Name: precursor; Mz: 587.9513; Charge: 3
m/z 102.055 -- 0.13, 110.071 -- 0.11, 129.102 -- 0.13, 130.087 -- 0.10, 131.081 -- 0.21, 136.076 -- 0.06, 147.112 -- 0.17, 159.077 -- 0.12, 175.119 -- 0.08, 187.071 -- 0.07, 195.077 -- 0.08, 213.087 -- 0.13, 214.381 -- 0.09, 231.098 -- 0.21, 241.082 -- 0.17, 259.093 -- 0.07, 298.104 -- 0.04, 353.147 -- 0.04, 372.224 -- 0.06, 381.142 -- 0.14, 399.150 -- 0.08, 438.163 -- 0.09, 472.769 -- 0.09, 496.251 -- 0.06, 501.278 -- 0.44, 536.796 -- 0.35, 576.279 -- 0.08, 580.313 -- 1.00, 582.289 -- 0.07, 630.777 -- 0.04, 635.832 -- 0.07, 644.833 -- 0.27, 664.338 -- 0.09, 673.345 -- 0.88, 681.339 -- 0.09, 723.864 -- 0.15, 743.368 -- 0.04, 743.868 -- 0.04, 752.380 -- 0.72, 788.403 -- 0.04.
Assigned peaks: 175.12 [y1 +R]; 472.77 [y9++]; 501.28 [y10++ +G]; 536.80 [y11++ +A]; 580.31 [y12++ +S]; 644.83 [y13++ +E]; 673.35 [y14++ +G]; 723.86 [y15++ +T]; 752.38 [y16++ +G]; 259.09 [b2 +EE]; 372.22 [y3-NH3]; 635.83 [y13-H2O++]; 664.34 [y14-H2O++]; 743.37 [y16-H2O++]; 743.87 [y16-NH3++]; 241.08 [b2-H2O]; 298.10 [b3-H2O]; 399.15 [b4-H2O]; 102.06 [a1]; 231.10 [a2]; 131.08 [int. GT-CO]; 159.08 [int. GT]; 187.07 [int. EG]
First choice: EEGTGESAGGSPARSLTR
How sure: 0.99
Alternatives: none found
Mods: none; Elemental formula: C69H116N24O30; Calculated monoisotopic mass: 1760.8289 Da; Bond coverage: 9 of 17; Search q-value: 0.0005; Protein match: Syntaphilin (Snph, Q80U23); Residues: 194-211; Taxon: Mus musculus; Precursor neutral mass: 1760.832 Da; Residues whose order the peaks leave open: G10-T17

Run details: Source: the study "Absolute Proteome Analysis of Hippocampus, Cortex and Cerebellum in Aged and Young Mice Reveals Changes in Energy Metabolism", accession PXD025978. The biological material was derived from Mus musculus. The sample: strain: C57BL/10J; extract: SDS lysate, MED FASP LysC and trypsin digest. The proteins were cleaved with trypsin. The spectra come from Q Exactive HF, and fragmentation was by HCD.